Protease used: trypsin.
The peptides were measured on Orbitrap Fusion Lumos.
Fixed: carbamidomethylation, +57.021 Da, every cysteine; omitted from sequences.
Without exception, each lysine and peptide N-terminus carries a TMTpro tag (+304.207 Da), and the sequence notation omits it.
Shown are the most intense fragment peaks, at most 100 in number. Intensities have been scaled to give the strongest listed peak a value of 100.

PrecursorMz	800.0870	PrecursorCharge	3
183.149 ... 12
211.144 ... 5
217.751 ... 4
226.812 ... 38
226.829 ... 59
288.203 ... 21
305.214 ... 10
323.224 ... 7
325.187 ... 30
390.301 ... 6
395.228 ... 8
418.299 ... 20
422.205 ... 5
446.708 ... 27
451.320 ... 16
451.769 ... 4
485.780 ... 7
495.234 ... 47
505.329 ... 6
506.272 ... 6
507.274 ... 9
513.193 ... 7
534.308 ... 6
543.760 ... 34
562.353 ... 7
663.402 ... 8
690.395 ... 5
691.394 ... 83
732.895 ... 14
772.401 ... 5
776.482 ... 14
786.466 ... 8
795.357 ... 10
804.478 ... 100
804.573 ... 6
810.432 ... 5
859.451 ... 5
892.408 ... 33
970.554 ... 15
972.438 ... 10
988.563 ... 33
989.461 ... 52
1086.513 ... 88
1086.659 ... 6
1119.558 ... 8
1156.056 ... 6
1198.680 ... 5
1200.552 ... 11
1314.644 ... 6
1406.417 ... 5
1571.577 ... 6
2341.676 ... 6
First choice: LSGELPSPLNPPPGCAFNAR
Posterior probability: 99%
PTMs: only the fixed ones
Elemental formula: C100[13C]7H169N27[15N]2O31S
Monoisotopic mass: 2397.2436 Da
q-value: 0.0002
Order not shown by the fragments: P6-S7, P8-L9, G14-R20
Ions assigned:
m/z 183.149: int LP-28
m/z 211.144: int LP
m/z 305.214: intact tag
m/z 325.187: int PLN
m/z 390.301: a_1
m/z 395.228: int LPSP
m/z 418.299: b_1
m/z 446.708: y_8^2
m/z 495.234: y_9^2
m/z 505.329: b_2
m/z 543.760: y_10^2
m/z 562.353: b_3
m/z 663.402: a_4
m/z 691.394: b_4
m/z 776.482: a_5
m/z 786.466: b_5-18
m/z 795.357: y_7
m/z 804.478: b_5
m/z 892.408: y_8
m/z 970.554: b_7-18
m/z 972.438: y_9-17
m/z 988.563: b_7
m/z 989.461: y_9
m/z 1086.513: y_10
m/z 1200.552: y_11